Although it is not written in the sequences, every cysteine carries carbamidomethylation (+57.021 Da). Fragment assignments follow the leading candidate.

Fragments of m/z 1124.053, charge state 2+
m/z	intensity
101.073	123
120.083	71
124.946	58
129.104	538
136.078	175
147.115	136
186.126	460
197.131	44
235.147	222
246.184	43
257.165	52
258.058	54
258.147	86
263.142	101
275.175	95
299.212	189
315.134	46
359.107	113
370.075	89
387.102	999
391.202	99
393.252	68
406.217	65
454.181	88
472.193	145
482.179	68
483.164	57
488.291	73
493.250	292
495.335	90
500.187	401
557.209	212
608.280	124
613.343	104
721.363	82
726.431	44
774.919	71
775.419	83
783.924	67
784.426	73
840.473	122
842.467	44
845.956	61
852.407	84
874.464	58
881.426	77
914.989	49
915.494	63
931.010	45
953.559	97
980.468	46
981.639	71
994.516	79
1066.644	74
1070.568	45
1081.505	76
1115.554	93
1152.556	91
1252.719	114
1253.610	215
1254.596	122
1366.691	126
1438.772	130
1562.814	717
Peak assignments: 147.115 y1; 275.175 y2; 406.217 y3; 493.250 y4; 608.280 y5; 721.363 y6; 852.407 y7; 980.468 y8; 1152.556 y10; 1253.610 y11; 1366.691 y12; 1562.814 y14; 845.956 y15++; 874.464 y16++; 931.010 y17++; 258.058 b2; 387.102 b3; 500.187 b4; 557.209 b5; 881.426 b8; 994.516 b9; 129.104 y1-H2O; 257.165 y2-H2O; 258.147 y2-NH3; 370.075 b3-NH3; 482.179 b4-H2O; 483.164 b4-NH3; 359.107 a3; 472.193 a4; 1115.554 p-NH3++; 186.126 internal GK; 197.131 internal PV; 299.212 internal LGK; 101.073 immonium Q
Best match: CN(-nh3)ELGKPVITATQMLDSMQK
Certainty: more likely than not, 75%
Precursor neutral mass: 2246.091 Da

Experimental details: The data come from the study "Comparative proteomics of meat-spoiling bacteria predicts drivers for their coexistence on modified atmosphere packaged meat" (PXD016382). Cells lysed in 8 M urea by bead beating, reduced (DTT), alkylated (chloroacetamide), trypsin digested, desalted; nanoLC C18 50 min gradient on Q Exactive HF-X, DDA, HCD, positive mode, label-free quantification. Experimental condition: material: bacterial cells; medium: meat simulation medium; time: exponential growth phase. Digested with trypsin. Spectra from Q Exactive HF-X, fragmentation method HCD.